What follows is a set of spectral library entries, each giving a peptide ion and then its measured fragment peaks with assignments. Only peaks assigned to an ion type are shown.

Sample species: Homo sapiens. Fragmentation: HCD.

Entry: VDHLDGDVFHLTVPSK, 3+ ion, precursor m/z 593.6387
(129.102, 403) "y1-H2O"
(130.086, 270) "y1-NH3"
(147.113, 351) "y1"
(157.097, 58) "y3-H2O^2"
(169.133, 63) "int(VP-CO)"
(173.128, 79) "int(TV-CO)"
(185.092, 75) "int(PS)"
(187.108, 66) "a2"
(197.129, 57) "int(VP)"
(201.123, 118) "int(TV)"
(215.103, 45) "b2"
(215.139, 48) "int(LT)"
(216.134, 74) "y2-H2O"
(223.155, 113) "int(HL-CO)"
(229.118, 55) "int(LD)"
(234.145, 201) "y2"
(251.150, 179) "int(HL)"
(253.093, 160) "int(DH)"
(285.134, 61) "int(FH)"
(288.082, 48) "int(DGD)"
(313.186, 126) "y3-H2O"
(331.197, 999) "y3"
(334.150, 83) "b3-H2O"
(352.161, 379) "b3"
(366.177, 59) "int(DHL)"
(391.231, 275) "y7^2"
(430.268, 80) "y4"
(451.268, 67) "int(HLTV)"
(464.768, 55) "y8^2"
(465.244, 103) "b4"
(514.300, 82) "y9^2"
(522.275, 286) "y14^3"
(531.315, 207) "y5"
(560.617, 145) "y15^3"
(568.265, 294) "b10^2"
(580.273, 66) "b5"
(587.637, 85) "p-H2O^3"
(600.321, 73) "y11^2"
(624.803, 79) "b11^2"
(637.294, 60) "b6"
(644.397, 331) "y6"
(657.831, 186) "y12^2"
(666.321, 391) "b12-H2O^2"
(675.324, 149) "b12^2"
(714.378, 150) "y13^2"
(715.857, 102) "b13-H2O^2"
(734.303, 61) "b7-H2O"
(752.317, 313) "b7"
(781.457, 198) "y7"
(823.390, 61) "a8"
(833.382, 48) "b8-H2O"
(851.387, 269) "b8"
(928.527, 80) "y8"
(970.462, 55) "a9"
(980.457, 88) "b9-H2O"
(998.460, 342) "b9"
(1199.631, 43) "y11"
Assignment confidence: 0.99

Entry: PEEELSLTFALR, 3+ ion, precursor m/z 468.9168
(120.080, 247) "Imm-F"
(158.092, 49) "y1-NH3"
(173.128, 39) "int(LS-CO)"
(175.118, 370) "y1"
(185.129, 44) "int(AL)"
(187.144, 46) "int(LT-CO)"
(199.107, 82) "a2"
(201.123, 30) "int(LS)"
(215.138, 70) "int(LT)"
(221.127, 202) "int(TF-CO)"
(227.101, 181) "b2"
(231.096, 45) "int(EE-CO)"
(241.081, 58) "int(EE-H2O)"
(249.121, 40) "int(TF)"
(259.091, 64) "int(EE)"
(271.175, 64) "y2-NH3"
(288.203, 77) "y2"
(342.211, 53) "y3-NH3"
(356.143, 252) "b3"
(359.238, 619) "y3"
(462.910, 80) "p-H2O^3"
(485.185, 478) "b4"
(506.307, 773) "y4"
(589.340, 47) "y5-H2O"
(598.268, 158) "b5"
(607.354, 999) "y5"
(667.292, 271) "b6-H2O"
(685.298, 190) "b6"
(702.415, 63) "y6-H2O"
(720.433, 182) "y6"
(789.454, 88) "y7-H2O"
(807.460, 59) "y7"
Assignment confidence: 0.99

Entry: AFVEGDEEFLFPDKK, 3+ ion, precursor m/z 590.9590
(129.102, 270) "y1-H2O"
(130.086, 105) "y1-NH3"
(147.113, 165) "y1"
(173.056, 21) "int(GD)"
(191.118, 999) "a2"
(201.123, 295) "int(VE-CO)"
(213.086, 66) "int(PD)"
(219.113, 452) "b2"
(219.147, 151) "int(FV-CO)"
(227.066, 95) "int(DE-H2O)"
(229.118, 175) "int(VE)"
(233.165, 67) "int(FL-CO)"
(241.080, 51) "int(EE-H2O)"
(244.128, 26) "int(DK)"
(245.077, 63) "int(DE)"
(247.144, 51) "int(FV)"
(249.123, 27) "int(EF-CO)"
(257.197, 26) "y2-H2O"
(259.091, 60) "int(EE)"
(261.159, 62) "int(FL)"
(275.207, 321) "y2"
(277.118, 59) "int(EF)"
(284.087, 82) "int(EGD-H2O)"
(302.098, 72) "int(EGD)"
(318.181, 74) "b3"
(341.182, 175) "int(PDK)"
(360.156, 23) "int(FPD)"
(374.121, 22) "int(DEE)"
(401.169, 27) "int(VEGD)"
(406.162, 21) "int(EEF)"
(431.140, 74) "int(EGDE)"
(469.275, 56) "y4-H2O"
(487.287, 760) "y4"
(634.354, 323) "y5"
(662.825, 74) "y11^2"
(663.327, 101) "y11^2 13C"
(718.338, 118) "y12-H2O^2"
(727.345, 194) "y12^2"
(747.442, 176) "y6"
(776.878, 150) "y13^2"
(777.382, 163) "y13^2 13C"
(894.510, 239) "y7"
(1023.551, 85) "y8"
(1152.591, 53) "y9"
(1324.647, 174) "y11"
Assignment confidence: 0.99

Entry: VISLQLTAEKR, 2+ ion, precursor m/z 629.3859
(173.129, 124) "int(IS-CO)"
(175.120, 129) "y1"
(185.166, 648) "a2"
(201.124, 100) "int(IS)"
(213.161, 292) "b2"
(242.151, 55) "int(LQ)"
(282.183, 179) "b3-H2O"
(286.188, 14) "y2-NH3"
(300.193, 216) "b3"
(303.215, 194) "y2"
(311.171, 13) "int(SLQ-H2O)"
(329.184, 105) "int(SLQ)"
(385.283, 22) "a4"
(395.268, 69) "b4-H2O"
(413.277, 17) "b4"
(414.240, 58) "int(QLTA)"
(414.736, 96) "y7-NH3^2"
(423.247, 61) "y7^2"
(432.259, 36) "y3"
(442.269, 40) "int(ISLQ)"
(479.790, 85) "y8^2"
(503.296, 125) "y4"
(514.300, 24) "y9-H2O^2"
(514.796, 29) "y9-NH3^2"
(523.307, 324) "y9^2"
(541.337, 38) "b5"
(570.846, 14) "y10-H2O^2"
(571.340, 11) "y10-NH3^2"
(579.849, 111) "y10^2"
(586.334, 14) "y5-H2O"
(587.315, 15) "y5-NH3"
(604.345, 393) "y5"
(620.380, 28) "p-H2O^2"
(654.424, 13) "b6"
(699.423, 18) "y6-H2O"
(700.408, 22) "y6-NH3"
(717.429, 519) "y6"
(827.479, 36) "y7-H2O"
(828.464, 101) "y7-NH3"
(845.488, 550) "y7"
(941.551, 10) "y8-NH3"
(958.573, 182) "y8"
(1027.593, 31) "y9-H2O"
(1028.583, 99) "y9-NH3"
(1045.605, 999) "y9"
(1158.693, 37) "y10"
Assignment confidence: 0.99